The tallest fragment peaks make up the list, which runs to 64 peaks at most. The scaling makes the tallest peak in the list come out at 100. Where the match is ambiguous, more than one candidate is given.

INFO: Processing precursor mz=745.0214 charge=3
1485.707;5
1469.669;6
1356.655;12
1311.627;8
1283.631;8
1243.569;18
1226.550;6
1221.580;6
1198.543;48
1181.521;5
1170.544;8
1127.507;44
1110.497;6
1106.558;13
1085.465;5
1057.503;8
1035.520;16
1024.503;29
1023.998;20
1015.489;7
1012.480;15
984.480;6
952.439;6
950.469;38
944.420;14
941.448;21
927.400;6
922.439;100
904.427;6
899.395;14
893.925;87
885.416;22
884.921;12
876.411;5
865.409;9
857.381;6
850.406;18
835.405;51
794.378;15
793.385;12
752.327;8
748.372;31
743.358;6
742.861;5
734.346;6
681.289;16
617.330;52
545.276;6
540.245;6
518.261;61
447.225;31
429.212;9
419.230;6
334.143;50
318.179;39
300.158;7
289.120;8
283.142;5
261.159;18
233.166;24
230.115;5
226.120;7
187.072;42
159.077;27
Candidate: GEFLSNTQLDALSSMVAEGNK with a sodium ion in place of a proton (+21.982 Da); the site is not settled
Confidence in the match: very likely, 90%
Close rivals: none found
Annotation: a_2 at 159.077 | b_2 at 187.072 | internal TQ at 230.115 | y_2 at 261.159 | internal VAE at 300.158 | y_3 at 318.179 | b_3 at 334.143 | a_4 at 419.230 | y_4-H2O at 429.212 | b_4 at 447.225 | y_5 at 518.261 | y_11-NH3²⁺ at 545.276 | y_6 at 617.330 | y_14-NH3²⁺ at 734.346 | y_14²⁺ at 742.861 | y_14²⁺ 13C at 743.358 | y_7 at 748.372 | y_15²⁺ at 793.385 | y_8 at 835.405 | y_16²⁺ at 850.406 | y_17-H2O²⁺ at 884.921 | y_17-NH3²⁺ at 885.416 | y_17²⁺ at 893.925 | y_9-H2O at 904.427 | y_9 at 922.439 | y_18²⁺ at 950.469 | y_19-NH3²⁺ at 1015.489 | y_19²⁺ at 1023.998 | y_19²⁺ 13C at 1024.503 | y_10 at 1035.520 | y_11 at 1106.558 | b_10 at 1127.507 | a_11 at 1170.544 | b_11-NH3 at 1181.521 | b_11 at 1198.543 | y_12-NH3 at 1226.550 | y_12 at 1243.569 | a_12 at 1283.631 | b_12 at 1311.627 | y_13 at 1356.655 | b_14 at 1485.707

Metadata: Material from Pyropia haitanensis was analysed. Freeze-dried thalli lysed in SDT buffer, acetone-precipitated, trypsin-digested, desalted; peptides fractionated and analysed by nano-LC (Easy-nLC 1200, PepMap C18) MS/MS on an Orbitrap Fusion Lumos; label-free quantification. Conditions of this sample: material: thalli; treatment: desiccation to 5% relative water content. The peptides result from digestion with trypsin. MS/MS on Orbitrap Fusion Lumos, fragmentation by HCD.